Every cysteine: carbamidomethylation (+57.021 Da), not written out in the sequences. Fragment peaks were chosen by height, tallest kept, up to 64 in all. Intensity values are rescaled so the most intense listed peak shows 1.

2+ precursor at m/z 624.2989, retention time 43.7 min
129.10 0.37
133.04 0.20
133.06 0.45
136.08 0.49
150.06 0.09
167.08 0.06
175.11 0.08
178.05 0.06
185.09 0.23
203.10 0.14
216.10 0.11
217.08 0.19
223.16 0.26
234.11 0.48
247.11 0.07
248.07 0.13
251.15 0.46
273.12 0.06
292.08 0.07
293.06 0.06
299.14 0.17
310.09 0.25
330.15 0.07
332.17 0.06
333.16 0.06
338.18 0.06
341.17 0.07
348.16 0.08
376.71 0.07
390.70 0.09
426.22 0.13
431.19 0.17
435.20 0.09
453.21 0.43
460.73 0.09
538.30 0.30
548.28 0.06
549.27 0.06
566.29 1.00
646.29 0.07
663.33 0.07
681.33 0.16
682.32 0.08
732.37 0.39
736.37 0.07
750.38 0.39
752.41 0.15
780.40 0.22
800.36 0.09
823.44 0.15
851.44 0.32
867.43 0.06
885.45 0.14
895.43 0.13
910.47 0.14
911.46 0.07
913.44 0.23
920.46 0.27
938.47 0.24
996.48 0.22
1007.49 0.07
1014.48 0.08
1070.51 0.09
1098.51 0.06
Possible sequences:
#1 HLSDLPSYTTN | 0.99
Elemental formula: C54H82N14O20
Calculated monoisotopic mass: 1246.5830 Da
Error: +0.2 ppm
Backbone bonds with an ion: 8 of 10
Source protein: 2-oxoglutarate dehydrogenase-like, mitochondrial (OGDHL, Q9ULD0)
Protein's organism: Homo sapiens
Neutral mass: 1246.583 Da
Termini: one end was not made by the enzyme
Residues the ladder does not order: H1-L2, P6-S7
Marked peaks:
133.06 → y1
136.08 → immonium Y
167.08 → PS-H2O internal
175.11 → TT-CO internal
185.09 → PS internal
203.10 → TT internal
216.10 → y2-H2O
217.08 → y2-NH3
223.16 → a2
234.11 → y2
251.15 → b2
330.15 → PSY-H2O internal
338.18 → b3
348.16 → PSY internal
435.20 → b4-H2O
453.21 → b4
538.30 → a5
548.28 → b5-H2O
549.27 → b10-H2O++
566.29 → b5
732.37 → b7-H2O
750.38 → b7
885.45 → a8
895.43 → b8-H2O
913.44 → b8
996.48 → b9-H2O
1014.48 → b9

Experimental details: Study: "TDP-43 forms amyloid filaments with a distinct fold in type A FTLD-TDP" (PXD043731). The sample originates from Homo sapiens. Enzymatic digestion was performed using chymotrypsin. Precursors were fragmented using HCD; instrument: Orbitrap Eclipse.